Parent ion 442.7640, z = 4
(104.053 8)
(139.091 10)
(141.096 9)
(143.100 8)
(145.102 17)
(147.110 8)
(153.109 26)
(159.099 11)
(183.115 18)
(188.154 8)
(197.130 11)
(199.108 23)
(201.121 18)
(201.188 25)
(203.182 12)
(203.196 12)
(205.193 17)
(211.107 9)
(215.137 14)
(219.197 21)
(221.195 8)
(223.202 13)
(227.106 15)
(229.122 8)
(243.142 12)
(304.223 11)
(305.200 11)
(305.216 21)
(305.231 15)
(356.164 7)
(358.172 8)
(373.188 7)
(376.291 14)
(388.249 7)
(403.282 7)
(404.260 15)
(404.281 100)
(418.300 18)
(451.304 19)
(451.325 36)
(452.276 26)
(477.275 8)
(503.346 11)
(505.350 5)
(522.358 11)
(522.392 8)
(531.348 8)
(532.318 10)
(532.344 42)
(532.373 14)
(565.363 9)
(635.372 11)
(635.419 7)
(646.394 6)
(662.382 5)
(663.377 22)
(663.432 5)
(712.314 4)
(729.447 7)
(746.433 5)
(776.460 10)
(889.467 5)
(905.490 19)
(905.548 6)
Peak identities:
y1+	451.325
y2+	522.358
b1+	404.281
b2+	532.344
b3+	663.377
b4+	776.460
b5+	905.490
a1+	376.291
int. QML	373.188
immonium M	104.053
cleaved tag	305.216
Peptide call: (itraq8)-VQMLEVELAK(itraq8)
Certainty: 99%
Theoretical neutral mass: 1767.0426 Da | Precursor mass error: -8.8 ppm | Share of listed intensity explained: 32% | Bonds covered: 7 of 9 | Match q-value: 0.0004 | Protein: Plasmalemma vesicle associated protein (PLVAP, A0ABI8A7S7) | Precursor neutral mass: 1767.027 Da | Stretches of unproven order: V6-L8

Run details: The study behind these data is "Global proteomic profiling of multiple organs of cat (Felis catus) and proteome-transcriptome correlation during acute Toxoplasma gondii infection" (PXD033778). The sample derives from Felis catus. Conditions of this sample: time: 7 days post-infection. Digest: trypsin. The data come from TripleTOF 5600.